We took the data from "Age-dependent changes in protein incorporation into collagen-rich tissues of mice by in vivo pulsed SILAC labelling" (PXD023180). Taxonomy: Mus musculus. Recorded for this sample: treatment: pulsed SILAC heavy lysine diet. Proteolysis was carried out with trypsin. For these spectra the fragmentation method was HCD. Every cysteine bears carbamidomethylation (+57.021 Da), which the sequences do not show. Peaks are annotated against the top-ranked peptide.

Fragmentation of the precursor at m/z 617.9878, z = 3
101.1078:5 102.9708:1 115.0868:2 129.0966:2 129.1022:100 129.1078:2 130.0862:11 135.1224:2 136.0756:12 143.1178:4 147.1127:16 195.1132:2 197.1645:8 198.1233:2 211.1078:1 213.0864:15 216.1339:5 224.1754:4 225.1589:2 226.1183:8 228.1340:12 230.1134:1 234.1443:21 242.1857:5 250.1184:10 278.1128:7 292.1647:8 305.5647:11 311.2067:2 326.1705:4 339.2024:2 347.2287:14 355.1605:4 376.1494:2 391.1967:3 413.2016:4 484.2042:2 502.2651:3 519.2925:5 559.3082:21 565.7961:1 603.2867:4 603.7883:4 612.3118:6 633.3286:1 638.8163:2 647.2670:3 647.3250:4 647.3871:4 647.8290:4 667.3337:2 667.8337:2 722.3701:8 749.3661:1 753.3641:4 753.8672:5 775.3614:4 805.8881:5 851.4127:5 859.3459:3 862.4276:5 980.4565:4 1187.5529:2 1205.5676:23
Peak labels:
y(1) +K 147.1127
y(2) +S 234.1443
y(3) +L 347.2287
y(5) +PD 559.3082
y(6) +Y 722.3701
y(7) +E 851.4127
y(8) +E 980.4565
y(10) +PQ 1205.5676
y(10)++ 603.2867
y(11)++ +K 667.3337
y(13)++ +NY 805.8881
y(14)++ +L 862.4276
b(2) +KL 242.1857
b(4) +NY 519.2925
b(5) +K 647.3871
b(9)++ 565.7961
b(10)++ +Y 647.3250
b(12)++ +PD 753.3641
y(1)-H2O 129.1022
y(1)-NH3 130.0862
y(2)-H2O 216.1339
y(10)-H2O 1187.5529
b(2)-H2O 224.1754
b(2)-NH3 225.1589
b(3)-NH3 339.2024
b(4)-NH3 502.2651
b(10)-NH3++ 638.8163
a(1) 101.1078
p-NH3+++ 612.3118
int(PQ-CO) 198.1233
int(PD) 213.0864
int(PQ) 226.1183
int(LN) 228.1340
int(NY-CO) 250.1184
int(NY) 278.1128
int(YK) 292.1647
int(PDL) 326.1705
int(PQE) 355.1605
int(YPD) 376.1494
int(LNY) 391.1967
int(PDLS) 413.2016
int(PQEE) 484.2042
int(PQEEY) 647.2670
Y immonium 136.0756
y(10)++ M+1 603.7883
b(10)++ M+1 647.8290
y(11)++ M+1 667.8337
b(12)++ M+1 753.8672
Proposed sequence: KLNYKPQEEYPDLSK
Est. probability: 0.99
Molecular formula: C84H130N20O27
Precursor error: +0.1 ppm
Bonds covered: 11 of 14
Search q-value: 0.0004
Organism: Mus musculus
Peptide ends: one end was not made by the enzyme